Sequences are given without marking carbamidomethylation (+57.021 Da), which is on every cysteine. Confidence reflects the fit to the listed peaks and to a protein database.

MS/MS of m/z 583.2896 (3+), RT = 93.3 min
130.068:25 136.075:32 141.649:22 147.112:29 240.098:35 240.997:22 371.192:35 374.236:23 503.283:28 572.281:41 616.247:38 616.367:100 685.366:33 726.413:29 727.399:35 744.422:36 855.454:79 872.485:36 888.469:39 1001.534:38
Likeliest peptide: MADSAASLEQQLEQVK
ID confidence: 0.90
Precursor error: +0.7 ppm
Explained intensity: 67%
Bond coverage: 7 of 15
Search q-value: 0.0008
From protein: Golgin subfamily A member 3 (GOLGA3, Q08378)
Position in protein: 687-702
Taxon: Homo sapiens
Precursor neutral mass: 1746.847 Da
Order not shown by the fragments: M1-L8, Q14-V15
Explained peaks:
130.068 25 unknown
136.075 32 unknown
141.649 22 unknown
147.112 29 y1
240.098 35 unknown
240.997 22 unknown
371.192 35 int LEQ
374.236 23 y3
503.283 28 y4
572.281 41 unknown
616.247 38 b7-H2O
616.367 100 y5
685.366 33 unknown
726.413 29 y6-H2O
727.399 35 y6-NH3
744.422 36 y6
855.454 79 y7-NH3
872.485 36 y7
888.469 39 unknown
1001.534 38 y8

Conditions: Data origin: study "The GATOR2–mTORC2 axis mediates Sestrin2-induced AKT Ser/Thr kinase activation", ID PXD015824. This sample is of Homo sapiens origin. Conditions of this sample: strain: HepG2; material: cell lysate; extract: anti-Flag pull-down; time: 24 h after adenovirus. The digesting enzyme was trypsin. Setup: Orbitrap Fusion, HCD.